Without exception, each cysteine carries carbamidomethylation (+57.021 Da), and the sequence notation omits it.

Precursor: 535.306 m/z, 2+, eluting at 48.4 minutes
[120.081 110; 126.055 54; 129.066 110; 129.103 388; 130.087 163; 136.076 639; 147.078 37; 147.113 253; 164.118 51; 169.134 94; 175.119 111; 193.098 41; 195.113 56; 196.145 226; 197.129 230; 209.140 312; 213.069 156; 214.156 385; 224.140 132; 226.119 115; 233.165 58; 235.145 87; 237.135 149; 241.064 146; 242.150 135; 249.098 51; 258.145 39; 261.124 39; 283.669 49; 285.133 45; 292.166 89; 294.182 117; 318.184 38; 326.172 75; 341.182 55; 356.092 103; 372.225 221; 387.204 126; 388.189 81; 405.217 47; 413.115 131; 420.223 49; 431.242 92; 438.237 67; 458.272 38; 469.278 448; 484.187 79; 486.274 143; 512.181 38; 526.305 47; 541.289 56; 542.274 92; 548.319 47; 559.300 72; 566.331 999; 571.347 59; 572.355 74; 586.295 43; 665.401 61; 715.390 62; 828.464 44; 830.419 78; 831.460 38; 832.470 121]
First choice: QIYVPPPQK [0.99]
Modifications: none
Chemical formula: C51H80N12O13
Calculated mass: 1068.5968 Da
Intensity explained: 62%
Backbone bonds with an ion: 6 of 8
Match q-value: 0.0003
Source protein: Putative cuticle protein (BmorCPT4, C0H6Z4)
Location: 79-87
Protein's organism: Bombyx mori
Matched peaks:
- 566.331: y5
- 136.076: immonium Y
- 469.278: y4
- 129.103: y1-H2O
- 214.156: a2
- 147.113: y1
- 197.129: internal VP
- 372.225: y3
- 130.087: y1-NH3
- 486.274: b4-H2O
- 242.150: b2
- 224.140: b2-H2O
- 387.204: b3-H2O
- 294.182: internal VPP
- 226.119: internal PQ
- 169.134: internal VP-CO
- 292.166: internal PPP
- 235.145: y4^2
- 388.189: b3-NH3
- 665.401: y6
- 195.113: internal PP
- 420.223: internal PPPQ
- 283.669: y5^2
- 405.217: b3
- 526.305: precursor-H2O^2
- 828.464: y7
- 258.145: y2-NH3

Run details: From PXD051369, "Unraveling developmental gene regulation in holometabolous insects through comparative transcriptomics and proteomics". The biological material was derived from Bombyx mori. Recorded for this sample: material: whole animal; time: pupa, day 3 post-pupation; stage: pupa. The enzyme used for digestion was trypsin. Instrument: Orbitrap Exploris 480; fragmentation: HCD.